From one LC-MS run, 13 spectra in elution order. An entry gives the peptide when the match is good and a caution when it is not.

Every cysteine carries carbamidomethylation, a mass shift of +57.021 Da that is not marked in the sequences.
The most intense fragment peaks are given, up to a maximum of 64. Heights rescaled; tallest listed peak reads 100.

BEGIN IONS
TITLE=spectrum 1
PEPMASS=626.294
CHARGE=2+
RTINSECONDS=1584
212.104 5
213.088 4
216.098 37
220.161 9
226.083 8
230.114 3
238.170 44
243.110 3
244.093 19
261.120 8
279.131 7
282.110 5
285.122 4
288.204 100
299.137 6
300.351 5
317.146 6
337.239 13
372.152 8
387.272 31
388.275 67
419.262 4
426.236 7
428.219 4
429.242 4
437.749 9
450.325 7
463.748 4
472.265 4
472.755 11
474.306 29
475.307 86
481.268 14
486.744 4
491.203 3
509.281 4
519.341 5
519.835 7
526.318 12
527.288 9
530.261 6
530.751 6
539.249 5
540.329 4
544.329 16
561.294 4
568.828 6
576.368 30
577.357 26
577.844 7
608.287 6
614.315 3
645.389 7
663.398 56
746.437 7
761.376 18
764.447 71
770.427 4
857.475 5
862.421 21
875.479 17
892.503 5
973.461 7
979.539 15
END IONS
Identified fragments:
- y2-H2O, 220.161
- y2, 238.170
- b3-H2O, 244.093
- int. SQT-H2O, 299.137
- int. SQT, 317.146
- y3, 337.239
- b4-H2O, 372.152
- y4, 450.325
- y9-H2O++, 486.744
- y5-H3PO4, 519.341
- y10-H2O++, 530.261
- y10-NH3++, 530.751
- y6-H3PO4, 576.368
- y7-H3PO4, 663.398
- y7, 761.376
- y8-H3PO4, 764.447
- y8, 862.421
- y9-H3PO4, 892.503
- y9-NH3, 973.461
- y10-H3PO4, 979.539
Match: SSSQTSGS(+79.97)LVSK(+4.03)
Estimated confidence: probable, 85%
Competing matches: SSSQTS(+79.97)GSLVSK(+4.03) - outside chance, 15%
Molecular formula: C46H79[2H]4N14O24P; Protein match: CDKN2A-interacting protein (CDKN2AIP, Q9NXV6); Protein's organism: Homo sapiens

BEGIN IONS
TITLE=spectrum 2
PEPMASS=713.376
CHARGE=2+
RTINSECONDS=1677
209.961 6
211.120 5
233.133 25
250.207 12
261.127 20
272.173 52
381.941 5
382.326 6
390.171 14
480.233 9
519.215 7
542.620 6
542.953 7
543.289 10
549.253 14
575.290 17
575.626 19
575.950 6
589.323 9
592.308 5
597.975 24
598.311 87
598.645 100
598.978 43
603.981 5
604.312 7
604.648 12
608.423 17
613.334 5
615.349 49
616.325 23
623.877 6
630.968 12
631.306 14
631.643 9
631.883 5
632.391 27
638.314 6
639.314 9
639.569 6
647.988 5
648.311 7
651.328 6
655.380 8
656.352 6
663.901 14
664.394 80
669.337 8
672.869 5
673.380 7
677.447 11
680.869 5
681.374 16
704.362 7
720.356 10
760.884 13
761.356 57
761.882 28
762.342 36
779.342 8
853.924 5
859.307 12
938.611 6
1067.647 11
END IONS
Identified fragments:
- a2, 233.133
- y2, 250.207
- b2, 261.127
- y3, 382.326
- b3, 390.171
- b4, 519.215
- b10-H3PO4++, 589.323
- y5, 608.423
- b10++, 638.314
- b5, 651.328
- parent-H3PO4++, 664.394
- y6-H3PO4, 677.447
- parent-CH4SO++, 681.374
- parent-H2O++, 704.362
- b6-H3PO4, 720.356
- y8-H3PO4, 938.611
- y9-H3PO4, 1067.647
Match: M(+15.99)LEEK(+4.03)S(+79.97)PEK(+4.03)VK(+4.03)
Estimated confidence: secure, 99%
Competing matches: nothing close
Molecular formula: C57H89[2H]12N14O23PS; Protein match: Microtubule-associated protein 1A (MAP1A, P78559); Protein's organism: Homo sapiens

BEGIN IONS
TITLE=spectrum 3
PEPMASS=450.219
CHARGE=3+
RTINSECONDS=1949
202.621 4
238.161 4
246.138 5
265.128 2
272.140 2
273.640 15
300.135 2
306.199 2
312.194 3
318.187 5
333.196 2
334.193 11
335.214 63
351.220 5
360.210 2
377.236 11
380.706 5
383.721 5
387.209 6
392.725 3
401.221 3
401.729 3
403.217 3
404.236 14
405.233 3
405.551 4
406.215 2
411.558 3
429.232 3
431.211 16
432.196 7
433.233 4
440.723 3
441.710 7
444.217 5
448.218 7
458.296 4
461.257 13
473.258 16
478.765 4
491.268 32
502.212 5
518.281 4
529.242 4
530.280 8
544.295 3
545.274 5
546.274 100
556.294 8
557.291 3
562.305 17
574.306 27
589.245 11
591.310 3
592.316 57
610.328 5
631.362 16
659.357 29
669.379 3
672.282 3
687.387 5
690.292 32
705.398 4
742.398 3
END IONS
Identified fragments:
- y4-H3PO4++, 202.621
- y2, 238.161
- y5-H3PO4++, 246.138
- b5-NH3++, 265.128
- b5++, 273.640
- a3, 306.199
- int. PLT, 312.194
- y3-NH3, 318.187
- b3, 334.193
- y3, 335.214
- b7++, 380.706
- y8-H3PO4++, 401.729
- y4-H3PO4, 404.236
- b4-H2O, 431.211
- b4-NH3, 432.196
- y8-H2O++, 441.710
- parent-H2O+++, 444.217
- y5-H3PO4, 491.268
- y4, 502.212
- a5, 518.281
- b5-NH3, 529.242
- b5, 546.274
- y5, 589.245
- y6-H3PO4, 592.316
- a6, 631.362
- b6, 659.357
- y6-H2O, 672.282
- y6, 690.292
- y7-H3PO4, 705.398
- b7-H2O, 742.398
Match: R(+6.02)GNDPLTSS(+79.97)PGR(+6.02)
Estimated confidence: secure, 99%
Competing matches: nothing close
Molecular formula: C38[13C]12H86N19O22P; Protein match: DNA replication licensing factor MCM2 (MCM2, P49736); Protein's organism: Homo sapiens

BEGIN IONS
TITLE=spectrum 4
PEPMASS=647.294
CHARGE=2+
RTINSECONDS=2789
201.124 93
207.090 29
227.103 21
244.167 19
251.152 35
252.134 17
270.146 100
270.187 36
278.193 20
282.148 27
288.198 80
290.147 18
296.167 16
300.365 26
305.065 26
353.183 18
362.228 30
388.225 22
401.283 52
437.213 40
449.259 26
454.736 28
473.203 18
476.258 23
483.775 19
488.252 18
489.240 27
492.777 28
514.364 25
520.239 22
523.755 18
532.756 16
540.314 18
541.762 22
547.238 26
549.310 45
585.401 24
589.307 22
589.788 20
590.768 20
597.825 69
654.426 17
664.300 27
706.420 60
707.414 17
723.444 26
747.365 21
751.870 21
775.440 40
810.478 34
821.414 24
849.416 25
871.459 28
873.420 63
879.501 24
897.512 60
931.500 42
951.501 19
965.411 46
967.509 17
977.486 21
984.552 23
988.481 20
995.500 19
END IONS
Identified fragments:
- b2, 201.124
- b3-H2O, 270.146
- y2-H2O, 270.187
- y2, 288.198
- y3, 401.283
- y8-H3PO4++, 454.736
- y4, 514.364
- y10-H3PO4++, 541.762
- y9++, 547.238
- y5, 585.401
- y6-H3PO4, 654.426
Match: LSSSS(+79.97)S(+79.97)ALLHK(+4.03)
Estimated confidence: uncertain, 60%
Competing matches: LSSS(+79.97)SS(+79.97)ALLHK(+4.03) - outside chance, 20%; LSS(+79.97)SSS(+79.97)ALLHK(+4.03) - outside chance, 10%
Protein match: 1-phosphatidylinositol 4,5-bisphosphate phosphodiesterase eta-1 (PLCH1, Q4KWH8); Protein's organism: Homo sapiens

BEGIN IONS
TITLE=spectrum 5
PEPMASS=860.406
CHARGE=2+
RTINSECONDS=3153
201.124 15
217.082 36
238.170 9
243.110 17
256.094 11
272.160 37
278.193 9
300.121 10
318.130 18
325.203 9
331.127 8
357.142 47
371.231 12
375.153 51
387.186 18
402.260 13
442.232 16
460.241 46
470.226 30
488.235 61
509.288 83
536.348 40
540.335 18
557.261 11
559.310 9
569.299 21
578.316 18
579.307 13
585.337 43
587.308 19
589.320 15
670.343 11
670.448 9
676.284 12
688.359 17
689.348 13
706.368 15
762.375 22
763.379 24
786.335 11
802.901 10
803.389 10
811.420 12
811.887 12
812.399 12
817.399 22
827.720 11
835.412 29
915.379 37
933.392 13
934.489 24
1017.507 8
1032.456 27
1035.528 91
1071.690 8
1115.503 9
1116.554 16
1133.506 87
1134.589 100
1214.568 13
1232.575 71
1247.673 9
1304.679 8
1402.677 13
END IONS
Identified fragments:
- int. VT, 201.124
- b2, 217.082
- y2, 238.170
- int. TGI, 272.160
- b3-H2O, 300.121
- b3, 318.130
- y3, 325.203
- b4-H2O, 357.142
- int. TGIV, 371.231
- b4, 375.153
- int. DTGI, 387.186
- a5, 460.241
- b5-H2O, 470.226
- b5, 488.235
- y5, 509.288
- a6, 559.310
- b6-H2O, 569.299
- y6-H3PO4, 578.316
- b6, 587.308
- b7-H2O, 670.343
- y6, 676.284
- b7, 688.359
- y7-H3PO4, 706.368
- y7-H2O, 786.335
- parent-H3PO4++, 811.420
- y8-H3PO4, 835.412
- y8-H2O, 915.379
- y8, 933.392
- y9-H3PO4, 934.489
- y9, 1032.456
- y10-H3PO4, 1035.528
- y10-H2O, 1115.503
- y10, 1133.506
- y11-H3PO4, 1134.589
- y11-H2O, 1214.568
- y11, 1232.575
- y12-H3PO4, 1247.673
- y13, 1402.677
Match: TDTGIVTVEQS(+79.97)PSSSK(+4.03)
Estimated confidence: secure, 98%
Competing matches: nothing close
Molecular formula: C67H111[2H]4N18O32P; Protein match: Biorientation of chromosomes in cell division protein 1-like 1 (BOD1L1, Q8NFC6); Protein's organism: Homo sapiens

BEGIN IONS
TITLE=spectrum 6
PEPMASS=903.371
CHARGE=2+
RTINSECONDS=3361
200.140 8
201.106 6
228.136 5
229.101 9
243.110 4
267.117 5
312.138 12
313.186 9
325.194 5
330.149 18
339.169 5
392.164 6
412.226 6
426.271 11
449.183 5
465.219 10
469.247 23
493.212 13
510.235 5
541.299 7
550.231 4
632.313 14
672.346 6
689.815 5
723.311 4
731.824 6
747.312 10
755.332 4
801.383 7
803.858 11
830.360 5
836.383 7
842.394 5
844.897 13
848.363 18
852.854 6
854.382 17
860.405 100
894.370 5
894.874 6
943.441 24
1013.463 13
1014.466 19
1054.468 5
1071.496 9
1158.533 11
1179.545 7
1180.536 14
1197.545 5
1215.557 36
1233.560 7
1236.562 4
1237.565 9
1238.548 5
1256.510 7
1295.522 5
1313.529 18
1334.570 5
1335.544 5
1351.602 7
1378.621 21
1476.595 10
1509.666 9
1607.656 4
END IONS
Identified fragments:
- int. PM-CO, 201.106
- int. PM, 229.101
- b3-H2O, 312.138
- y3, 325.194
- b3, 330.149
- int. PMY, 392.164
- y4, 412.226
- int. PMYG, 449.183
- a4, 465.219
- y5, 469.247
- b4, 493.212
- b5, 550.231
- y6, 632.313
- y13-H3PO4++, 689.815
- b7-H2O, 747.312
- y14-H3PO4++, 755.332
- y15-H3PO4++, 803.858
- y8-H2O, 842.394
- b8-H3PO4, 848.363
- y15++, 852.854
- parent-H3PO4++, 854.382
- y8, 860.405
- parent-H2O++, 894.370
- parent-H2O++ iso1, 894.874
- y9-H3PO4, 943.441
- y10-H3PO4, 1071.496
- y11-H3PO4, 1158.533
- y12-H3PO4, 1215.557
- y11, 1256.510
- y12-H2O, 1295.522
- y12, 1313.529
- y13-H3PO4, 1378.621
- y13, 1476.595
- y14-H3PO4, 1509.666
Match: TPMYGSQT(+79.97)PMYGSGSR(+6.02)
Estimated confidence: secure, 98%
Competing matches: nothing close
Molecular formula: C66[13C]6H111N20O28PS2; Protein match: Transcription elongation factor SPT5 (SUPT5H, O00267); Protein's organism: Homo sapiens

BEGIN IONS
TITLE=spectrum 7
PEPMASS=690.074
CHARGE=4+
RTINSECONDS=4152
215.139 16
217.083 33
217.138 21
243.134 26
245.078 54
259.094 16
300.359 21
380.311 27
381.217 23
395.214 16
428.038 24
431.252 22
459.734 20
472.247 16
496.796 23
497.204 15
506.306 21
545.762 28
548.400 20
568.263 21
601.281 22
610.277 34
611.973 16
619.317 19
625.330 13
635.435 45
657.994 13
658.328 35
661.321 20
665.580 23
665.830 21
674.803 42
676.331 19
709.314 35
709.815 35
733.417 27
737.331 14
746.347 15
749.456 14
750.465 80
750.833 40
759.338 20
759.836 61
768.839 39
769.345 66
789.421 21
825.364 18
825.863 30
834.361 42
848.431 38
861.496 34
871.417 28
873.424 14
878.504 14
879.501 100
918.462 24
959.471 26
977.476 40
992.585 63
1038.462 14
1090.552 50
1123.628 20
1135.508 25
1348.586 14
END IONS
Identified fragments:
- int. LE-CO, 215.139
- int. ES, 217.083
- int. LE, 243.134
- int. DE, 245.078
- int. EE, 259.094
- y3, 380.311
- b7++, 395.214
- b8++, 459.734
- b4, 472.247
- y9-H3PO4++, 496.796
- b10++, 545.762
- y5-H3PO4, 548.400
- b11-H2O++, 601.281
- b11++, 610.277
- b5, 619.317
- y6-H3PO4, 635.435
- b6-H2O, 658.328
- parent-H3PO4++++, 665.580
- parent-H3PO4++++ iso1, 665.830
- b12++, 674.803
- b6, 676.331
- b13-H2O++, 709.314
- b13-NH3++, 709.815
- y6, 733.417
- y7-H3PO4, 750.465
- b14-H2O++, 759.836
- b14++, 768.839
- b14++ iso1, 769.345
- b7, 789.421
- b15-H2O++, 825.364
- b15-NH3++, 825.863
- b15++, 834.361
- y7, 848.431
- y16-H3PO4++, 871.417
- y8-H3PO4, 879.501
- b8, 918.462
- y8-H2O, 959.471
- y8, 977.476
- y9-H3PO4, 992.585
- y9, 1090.552
- y10-H3PO4, 1123.628
- b12, 1348.586
Match: SK(+4.03)DHFGLEGDEESTMLEDSVS(+79.97)PK(+4.03)K(+4.03)
Estimated confidence: probable, 95%
Competing matches: nothing close
Molecular formula: C112H166[2H]12N29O47PS; Protein match: Talin-1 (TLN1, Q9Y490); Protein's organism: Homo sapiens

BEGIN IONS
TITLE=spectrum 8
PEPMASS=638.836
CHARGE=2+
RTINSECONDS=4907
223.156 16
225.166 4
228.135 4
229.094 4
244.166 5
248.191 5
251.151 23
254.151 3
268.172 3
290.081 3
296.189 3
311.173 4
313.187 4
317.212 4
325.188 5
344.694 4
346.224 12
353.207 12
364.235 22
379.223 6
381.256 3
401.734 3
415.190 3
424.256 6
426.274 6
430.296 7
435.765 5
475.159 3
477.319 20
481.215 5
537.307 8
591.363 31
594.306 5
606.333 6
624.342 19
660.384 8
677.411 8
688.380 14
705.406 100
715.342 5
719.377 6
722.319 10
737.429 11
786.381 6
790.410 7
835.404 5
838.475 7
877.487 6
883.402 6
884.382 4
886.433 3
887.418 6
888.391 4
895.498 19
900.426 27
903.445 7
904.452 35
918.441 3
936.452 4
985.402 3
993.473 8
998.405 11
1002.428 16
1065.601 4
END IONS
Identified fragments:
- int. GLG, 228.135
- y2, 268.172
- y3, 381.256
- b5-H2O, 424.256
- y5-H3PO4, 537.307
- y6-H3PO4, 624.342
- y6, 722.319
- y7-H3PO4, 737.429
- y7, 835.404
- y8-H3PO4, 838.475
- y9-H3PO4, 895.498
- y8-H2O, 918.441
- y8, 936.452
- y9, 993.473
- y11-H3PO4, 1065.601
Match: LGLGTLSS(+79.97)SLSR(+6.02)
Estimated confidence: uncertain, 50%
Competing matches: LGLGTLSSS(+79.97)LSR(+6.02) - outside chance, 30%; LGLGTLS(+79.97)SSLSR(+6.02) - outside chance, 15%
Protein match: Myotubularin-related protein 5 (SBF1, O95248); Protein's organism: Homo sapiens

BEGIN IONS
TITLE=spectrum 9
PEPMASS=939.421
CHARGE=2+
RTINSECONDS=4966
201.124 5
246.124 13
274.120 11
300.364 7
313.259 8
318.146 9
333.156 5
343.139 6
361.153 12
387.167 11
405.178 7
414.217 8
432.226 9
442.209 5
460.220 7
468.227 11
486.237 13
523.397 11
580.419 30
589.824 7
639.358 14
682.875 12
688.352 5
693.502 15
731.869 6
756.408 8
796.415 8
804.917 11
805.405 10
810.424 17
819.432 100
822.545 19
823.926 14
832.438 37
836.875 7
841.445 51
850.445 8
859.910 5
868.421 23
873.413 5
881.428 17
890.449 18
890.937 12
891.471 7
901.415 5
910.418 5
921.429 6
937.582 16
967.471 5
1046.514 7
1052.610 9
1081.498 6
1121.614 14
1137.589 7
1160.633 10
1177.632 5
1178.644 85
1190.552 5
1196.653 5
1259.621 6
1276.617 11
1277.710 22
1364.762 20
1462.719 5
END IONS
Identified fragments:
- y2, 313.259
- b3-H3PO4, 318.146
- b4-H3PO4, 405.178
- y4, 523.397
- y5, 580.419
- y11-H3PO4++, 589.824
- y12-H3PO4++, 639.358
- y13-H3PO4++, 682.875
- y12++, 688.352
- y6, 693.502
- y13++, 731.869
- y14-H3PO4++, 756.408
- y14++, 805.405
- y7, 822.545
- y8, 937.582
- y9, 1052.610
- y10-H3PO4, 1121.614
- y11-H3PO4, 1178.644
- y11, 1276.617
- y12-H3PO4, 1277.710
- y13-H3PO4, 1364.762
- y13, 1462.719
Match: TS(+79.97)FSVGS(+79.97)DDELGPIR(+6.02)K(+4.03)
Estimated confidence: favoured, 75%
Competing matches: T(+79.97)SFSVGS(+79.97)DDELGPIR(+6.02)K(+4.03) - outside chance, 25%
Protein match: Rho GTPase-activating protein 35 (ARHGAP35, Q9NRY4); Protein's organism: Homo sapiens

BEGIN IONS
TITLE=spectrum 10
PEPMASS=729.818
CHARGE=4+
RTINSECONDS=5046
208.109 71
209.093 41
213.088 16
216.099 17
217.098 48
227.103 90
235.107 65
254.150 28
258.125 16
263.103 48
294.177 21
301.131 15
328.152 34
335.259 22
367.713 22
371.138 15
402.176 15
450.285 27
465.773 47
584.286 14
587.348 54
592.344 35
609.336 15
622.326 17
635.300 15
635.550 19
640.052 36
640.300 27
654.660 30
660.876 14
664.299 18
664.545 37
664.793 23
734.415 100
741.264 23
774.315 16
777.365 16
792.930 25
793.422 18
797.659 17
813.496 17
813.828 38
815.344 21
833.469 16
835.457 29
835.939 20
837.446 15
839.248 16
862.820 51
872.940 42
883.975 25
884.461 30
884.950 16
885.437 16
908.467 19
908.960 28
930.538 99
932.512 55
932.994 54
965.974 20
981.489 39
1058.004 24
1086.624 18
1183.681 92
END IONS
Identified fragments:
- int. PE-H2O, 209.093
- int. DP, 213.088
- int. TN, 216.099
- int. PE, 227.103
- a2, 235.107
- int. PGV, 254.150
- b2, 263.103
- y5++, 294.177
- int. YH, 301.131
- int. PET, 328.152
- y3, 335.259
- y6++, 367.713
- int. TYH, 402.176
- y4, 450.285
- y8++, 465.773
- y5, 587.348
- y11++, 592.344
- y12++, 660.876
- y23++++, 664.299
- y23++++ iso1, 664.545
- y23++++ iso2, 664.793
- y6, 734.415
- y14++, 792.930
- y15++, 872.940
- y16++, 908.467
- y16++ iso1, 908.960
- y8, 930.538
- y17++, 965.974
- y19-H3PO4++, 1058.004
- y10, 1086.624
- y11, 1183.681
Match: FDPETNS(+79.97)DDACTYHPGVPVFHDALK(+4.03)
Estimated confidence: favoured, 80%
Competing matches: FDPET(+79.97)NSDDACTYHPGVPVFHDALK(+4.03) - outside chance, 15%
Protein match: Cysteine and histidine-rich domain-containing protein 1 (CHORDC1, Q9UHD1); Protein's organism: Homo sapiens

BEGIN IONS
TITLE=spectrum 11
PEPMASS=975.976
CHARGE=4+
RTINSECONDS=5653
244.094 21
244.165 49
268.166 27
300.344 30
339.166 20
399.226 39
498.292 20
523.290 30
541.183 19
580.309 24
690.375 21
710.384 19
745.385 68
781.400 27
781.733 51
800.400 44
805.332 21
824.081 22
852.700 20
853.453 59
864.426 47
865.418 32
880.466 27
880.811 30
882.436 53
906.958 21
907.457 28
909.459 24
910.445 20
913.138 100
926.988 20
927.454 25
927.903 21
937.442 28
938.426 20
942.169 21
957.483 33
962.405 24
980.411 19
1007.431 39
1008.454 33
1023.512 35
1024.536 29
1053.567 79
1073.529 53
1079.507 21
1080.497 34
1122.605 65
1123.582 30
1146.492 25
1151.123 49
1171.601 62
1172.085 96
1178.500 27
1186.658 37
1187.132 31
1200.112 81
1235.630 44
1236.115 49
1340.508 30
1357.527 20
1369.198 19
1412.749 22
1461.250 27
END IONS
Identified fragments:
- y2, 268.166
- int. PSPG, 339.166
- int. PSPGLA, 523.290
- y6-H2O, 580.309
- y14++, 745.385
- y22+++, 781.400
- y22+++ iso1, 781.733
- y23+++, 800.400
- y24+++, 824.081
- y9, 853.453
- b9-H3PO4, 882.436
- y17++, 906.958
- y17++ iso1, 907.457
- y27+++, 913.138
- y18++, 957.483
- b9-H2O, 962.405
- b9, 980.411
- y20-H3PO4++, 1024.536
- y20++, 1073.529
- y22-H3PO4++, 1122.605
- b11-H2O, 1146.492
- y23-H3PO4++, 1151.123
- y22++, 1171.601
- y23++, 1200.112
- y24++, 1235.630
- y27++, 1369.198
- y29++, 1461.250
Match: TVQS(+79.97)PNSSVPSPGLAGPVTMTSVHPPIR(+6.02)S(+79.97)PSASSVGSR(+6.02)
Estimated confidence: uncertain, 60%
Competing matches: TVQSPNS(+79.97)SVPSPGLAGPVTMTSVHPPIR(+6.02)S(+79.97)PSASSVGSR(+6.02) - outside chance, 5%; anything else - outside chance, 35%

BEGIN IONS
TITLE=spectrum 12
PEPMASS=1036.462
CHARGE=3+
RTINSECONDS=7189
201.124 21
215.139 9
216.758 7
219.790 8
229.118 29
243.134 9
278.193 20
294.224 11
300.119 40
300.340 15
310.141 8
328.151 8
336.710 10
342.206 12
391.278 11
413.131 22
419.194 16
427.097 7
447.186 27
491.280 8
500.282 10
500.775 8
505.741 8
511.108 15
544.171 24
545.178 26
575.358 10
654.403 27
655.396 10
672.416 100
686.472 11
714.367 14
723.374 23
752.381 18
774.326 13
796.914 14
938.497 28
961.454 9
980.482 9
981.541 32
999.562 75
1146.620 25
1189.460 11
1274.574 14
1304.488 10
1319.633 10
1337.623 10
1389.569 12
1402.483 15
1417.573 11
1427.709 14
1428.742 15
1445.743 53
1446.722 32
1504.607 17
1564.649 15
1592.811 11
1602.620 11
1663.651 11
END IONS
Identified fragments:
- int. SL, 201.124
- int. DI, 229.118
- y2, 278.193
- int. PSD, 300.119
- int. PTE-H2O, 310.141
- int. PTE, 328.151
- y6++, 336.710
- y3, 391.278
- int. FPSD, 447.186
- y9-H2O++, 491.280
- y9++, 500.282
- y5, 575.358
- y6-H2O, 654.403
- y6-NH3, 655.396
- y6, 672.416
- y13-H2O++, 714.367
- y13++, 723.374
- y14++, 796.914
- y9-H2O, 981.541
- y9, 999.562
- y10, 1146.620
- b11, 1402.483
- b12-H3PO4, 1417.573
- y13, 1445.743
- b13-H3PO4, 1564.649
- y14, 1592.811
Match: K(+4.03)TS(+79.97)FDQDS(+79.97)DVDIFPSDFPTEPPSLPR(+6.02)
Estimated confidence: uncertain, 40%
Competing matches: K(+4.03)T(+79.97)S(+79.97)FDQDSDVDIFPSDFPTEPPSLPR(+6.02) - outside chance, 25%; K(+4.03)T(+79.97)SFDQDS(+79.97)DVDIFPSDFPTEPPSLPR(+6.02) - outside chance, 25%
Protein match: DNA topoisomerase 2-beta (TOP2B, Q02880); Protein's organism: Homo sapiens

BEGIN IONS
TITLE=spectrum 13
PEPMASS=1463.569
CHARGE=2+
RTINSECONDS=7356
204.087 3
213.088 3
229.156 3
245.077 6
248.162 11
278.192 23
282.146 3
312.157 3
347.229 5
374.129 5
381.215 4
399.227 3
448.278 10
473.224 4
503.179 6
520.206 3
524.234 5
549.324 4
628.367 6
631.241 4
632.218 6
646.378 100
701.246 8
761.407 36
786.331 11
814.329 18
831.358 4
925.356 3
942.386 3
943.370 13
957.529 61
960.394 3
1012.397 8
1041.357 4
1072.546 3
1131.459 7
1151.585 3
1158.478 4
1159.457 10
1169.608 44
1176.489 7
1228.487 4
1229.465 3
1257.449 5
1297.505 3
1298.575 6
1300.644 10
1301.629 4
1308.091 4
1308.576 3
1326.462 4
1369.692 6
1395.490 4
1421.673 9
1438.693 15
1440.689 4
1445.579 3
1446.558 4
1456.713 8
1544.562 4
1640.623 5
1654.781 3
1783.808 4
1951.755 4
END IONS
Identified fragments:
- int. PD, 213.088
- int. DE, 245.077
- y2, 248.162
- int. DPV, 312.157
- y3, 347.229
- int. PTTV, 399.227
- y4, 448.278
- b4-NH3, 503.179
- b4, 520.206
- int. PDPVD, 524.234
- y5, 549.324
- y6-H2O, 628.367
- b5-H2O, 631.241
- b5-NH3, 632.218
- y6, 646.378
- y7, 761.407
- b7-H3PO4, 831.358
- y9, 957.529
- b8-H3PO4, 960.394
- b8-NH3, 1041.357
- y10, 1072.546
- y11-H2O, 1151.585
- y11, 1169.608
- y12, 1300.644
- y14-H3PO4, 1456.713
Match: QFDEES(+79.97)LES(+79.97)FSS(+79.97)MPDPVDPTTVTK
Estimated confidence: uncertain, 60%
Competing matches: QFDEES(+79.97)LES(+79.97)FS(+79.97)SMPDPVDPTTVTK - outside chance, 20%; anything else - outside chance, 20%

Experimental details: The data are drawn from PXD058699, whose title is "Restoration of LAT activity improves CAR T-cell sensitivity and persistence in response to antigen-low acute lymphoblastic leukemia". Sample organism: Homo sapiens. The sample: strain: Jurkat (CD22BBz CAR clone) co-incubated with NALM6; material: cells; time: 15 min co-incubation; extract: phosphopeptides (TiO2 and Fe-NTA enrichment); fraction: high pH fraction 11. The proteins were cleaved with trypsin. Spectra were recorded on Q Exactive HF-X using HCD fragmentation.